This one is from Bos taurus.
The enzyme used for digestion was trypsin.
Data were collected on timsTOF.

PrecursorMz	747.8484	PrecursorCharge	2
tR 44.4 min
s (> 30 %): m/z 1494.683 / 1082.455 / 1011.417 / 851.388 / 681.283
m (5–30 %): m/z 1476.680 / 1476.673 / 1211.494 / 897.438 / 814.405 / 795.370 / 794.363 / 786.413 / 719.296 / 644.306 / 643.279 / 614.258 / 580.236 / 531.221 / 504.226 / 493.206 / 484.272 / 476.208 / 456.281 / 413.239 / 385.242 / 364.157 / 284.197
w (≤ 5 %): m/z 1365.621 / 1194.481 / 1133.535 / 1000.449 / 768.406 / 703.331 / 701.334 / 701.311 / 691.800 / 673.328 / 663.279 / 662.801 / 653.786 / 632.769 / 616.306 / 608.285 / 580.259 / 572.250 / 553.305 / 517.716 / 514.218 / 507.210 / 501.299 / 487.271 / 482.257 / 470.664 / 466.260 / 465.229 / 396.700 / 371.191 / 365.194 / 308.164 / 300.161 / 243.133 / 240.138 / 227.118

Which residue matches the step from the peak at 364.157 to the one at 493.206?
gap=129.049; residue=glutamate (E); residue mass=129.043

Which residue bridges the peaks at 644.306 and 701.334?
Gap of 57.028 observed, consistent with residue mass 57.021 for glycine (G).

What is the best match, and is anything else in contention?
#1 LGLEAC(cam)GLTSEGC(cam)K - 99%

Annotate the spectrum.
1494.683 is precursor, 851.388 is y8, 1082.455 is y10, 1011.417 is y9, 681.283 is y6, 580.236 is y5, 1211.494 is y11, 413.239 is b4, 484.272 is b5, 456.281 is a5, 385.242 is a4, 364.157 is y3, 644.306 is b6, 897.438 is b9-18, 493.206 is y4, 284.197 is b3, 814.405 is b8, 794.363 is y7, 786.413 is a8, 371.191 is internal-GLEA, 662.801 is y12^2, 243.133 is internal-LE, 701.334 is b7, 1194.481 is y11-17, 616.306 is a6, 663.279 is y6-18, 466.260 is b5-18, 653.786 is y12-18^2, 673.328 is a7

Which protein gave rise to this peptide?
NACHT, LRR and PYD domains-containing protein 5 (NLRP5, Q647I9), residues 997 to 1010.

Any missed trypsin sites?
No site was missed.

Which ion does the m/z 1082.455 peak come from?
m/z 1082.455, ion y10, the last 10 residues (ACGLTSEGCK), charge 1+.